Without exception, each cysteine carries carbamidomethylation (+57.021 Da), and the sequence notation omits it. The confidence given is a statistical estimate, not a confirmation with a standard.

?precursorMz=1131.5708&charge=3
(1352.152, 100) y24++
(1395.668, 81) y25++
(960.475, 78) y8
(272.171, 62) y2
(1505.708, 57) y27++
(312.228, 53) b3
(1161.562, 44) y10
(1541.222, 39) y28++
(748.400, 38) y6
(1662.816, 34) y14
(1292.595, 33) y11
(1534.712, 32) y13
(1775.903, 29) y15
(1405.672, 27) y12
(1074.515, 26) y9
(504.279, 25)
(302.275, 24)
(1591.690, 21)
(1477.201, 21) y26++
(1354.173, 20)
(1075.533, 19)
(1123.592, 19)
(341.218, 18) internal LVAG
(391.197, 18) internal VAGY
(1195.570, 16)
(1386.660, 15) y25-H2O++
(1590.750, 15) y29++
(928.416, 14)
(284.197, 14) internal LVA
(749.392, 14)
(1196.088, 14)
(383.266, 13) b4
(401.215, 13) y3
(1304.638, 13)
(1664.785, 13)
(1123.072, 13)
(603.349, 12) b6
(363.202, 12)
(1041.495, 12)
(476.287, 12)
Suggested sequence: VLVAGYSPSEADDSLIIKELMSNPDTFVEPR 99%
Modified residues: none | Elemental formula: C150H238N36O51S | Theoretical neutral mass: 3391.6857 Da | Explained intensity: 77% | Taxon: Ectocarpus siliculosus | Order taken from the database: V1-L2, P8-I16, P24-D25, T26-V28, P30-R31

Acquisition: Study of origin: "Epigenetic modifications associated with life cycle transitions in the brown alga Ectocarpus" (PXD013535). Source species: Ectocarpus siliculosus. Conditions of this sample: strain: Ec32; material: histones from isolated nuclei; extract: acid-extracted histones, SDS-PAGE gel band, protease digest. The protease used was trypsin. For these measurements the instrument was Q Exactive HF-X and fragmentation was done by HCD.